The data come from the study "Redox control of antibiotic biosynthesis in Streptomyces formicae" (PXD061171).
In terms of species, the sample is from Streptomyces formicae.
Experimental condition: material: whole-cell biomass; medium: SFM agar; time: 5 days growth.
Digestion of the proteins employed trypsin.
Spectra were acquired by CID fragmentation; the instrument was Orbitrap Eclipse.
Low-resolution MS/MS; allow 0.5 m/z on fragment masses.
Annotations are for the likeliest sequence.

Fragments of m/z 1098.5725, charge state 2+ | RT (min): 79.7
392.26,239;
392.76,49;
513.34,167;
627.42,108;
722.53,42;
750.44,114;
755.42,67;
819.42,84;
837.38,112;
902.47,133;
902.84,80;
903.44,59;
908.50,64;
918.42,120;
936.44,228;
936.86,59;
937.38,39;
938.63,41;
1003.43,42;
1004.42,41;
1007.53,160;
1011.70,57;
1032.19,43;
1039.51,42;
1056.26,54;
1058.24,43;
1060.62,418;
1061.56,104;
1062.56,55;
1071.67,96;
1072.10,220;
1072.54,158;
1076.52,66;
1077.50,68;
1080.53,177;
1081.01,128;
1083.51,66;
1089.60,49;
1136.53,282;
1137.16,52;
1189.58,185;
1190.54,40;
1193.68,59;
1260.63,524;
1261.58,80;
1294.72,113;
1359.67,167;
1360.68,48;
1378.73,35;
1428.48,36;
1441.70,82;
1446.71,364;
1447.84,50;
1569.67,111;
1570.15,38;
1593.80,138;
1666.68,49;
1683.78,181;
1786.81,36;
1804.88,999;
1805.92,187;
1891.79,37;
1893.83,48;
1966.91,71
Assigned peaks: 513.34 is y_5; 627.42 is y_6 +N; 755.42 is y_7 +Q; 902.47 is y_8 +F; 1003.43 is y_9 +T; 1060.62 is y_10 +G; 1189.58 is y_11 +E; 1260.63 is y_12 +A; 1359.67 is y_13 +V; 1446.71 is y_14 +S; 1593.80 is y_15 +F; 1804.88 is y_17 +PN; 902.84 is y_17++; 392.26 is b_1 +[+304.2071]-S; 750.44 is b_4 +PNF; 837.38 is b_5 +S; 936.44 is b_6 +V; 1007.53 is b_7 +A; 1136.53 is b_8 +E; 1193.68 is b_9 +G; 1294.72 is b_10 +T; 1441.70 is b_11 +F; 1569.67 is b_12 +Q; 1683.78 is b_13 +N; 1893.83 is b_15 +PL; 1786.81 is y_17-H2O; 819.42 is b_5-H2O; 918.42 is b_6-H2O; 1666.68 is b_13-NH3; 722.53 is a_4; 908.50 is a_6; 1089.60 is p-H2O++; 1061.56 is y_10 M+1; 1190.54 is y_11 M+1; 1261.58 is y_12 M+1; 1360.68 is y_13 M+1; 1447.84 is y_14 M+1; 1805.92 is y_17 M+1
Peptide call: [+304.2071]-SPNFSVAEGTFQNPLGAR (prob. 0.99)
Modifications: a TMTpro tag on the N-terminus | Calculated mass: 2195.1296 Da | Intensity explained: 77% | Bond coverage: 13 of 17 | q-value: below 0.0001 | Protein match: Outer membrane protein romA (KY5_7159, A0A291QKX1) | Stretches of unproven order: P2-N3, P14-L15, G16-R18